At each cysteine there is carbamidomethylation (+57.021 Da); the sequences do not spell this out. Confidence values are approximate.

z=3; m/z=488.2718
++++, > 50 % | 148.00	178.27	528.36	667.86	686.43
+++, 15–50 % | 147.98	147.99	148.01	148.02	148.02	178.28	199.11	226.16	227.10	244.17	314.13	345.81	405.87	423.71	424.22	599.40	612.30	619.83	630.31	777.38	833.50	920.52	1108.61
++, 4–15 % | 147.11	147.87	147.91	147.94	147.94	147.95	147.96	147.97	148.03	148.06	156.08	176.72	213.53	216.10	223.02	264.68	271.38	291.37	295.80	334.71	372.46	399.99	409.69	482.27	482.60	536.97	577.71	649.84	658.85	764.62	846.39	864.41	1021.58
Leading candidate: KPESTSFSAPRKK (confidence 99%)
PTMs: none; Elemental formula: C64H107N19O20; Theoretical neutral mass: 1461.7940 Da; Mass error: -0.3 ppm; Backbone bonds with an ion: 10 of 12; From protein: HAUS augmin-like complex subunit 8 (HAUS8, Q9BT25); Protein's organism: Homo sapiens; Stretches of unproven order: P10-K12
Assignments:
y1: 147.11
int PE-CO: 199.11
b2: 226.16
int PE: 227.10
y4^2+: 264.68
int PES: 314.13
y6-H2O^2+: 334.71
b4-H2O: 424.22
precursor-H2O^3+: 482.27
precursor-NH3^3+: 482.60
y4: 528.36
y5: 599.40
b6-H2O: 612.30
b6: 630.31
b12-H2O^2+: 649.84
b12^2+: 658.85
y12^2+: 667.86
y6: 686.43
b7: 777.38
y7: 833.50
b8-H2O: 846.39
b8: 864.41
y8: 920.52
y9: 1021.58
y10: 1108.61

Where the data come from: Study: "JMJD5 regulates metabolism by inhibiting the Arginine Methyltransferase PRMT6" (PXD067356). Species listed for the study: Homo sapiens and Mus musculus. Cleaved with trypsin. Note that the data were acquired on Orbitrap Fusion Lumos with HCD fragmentation.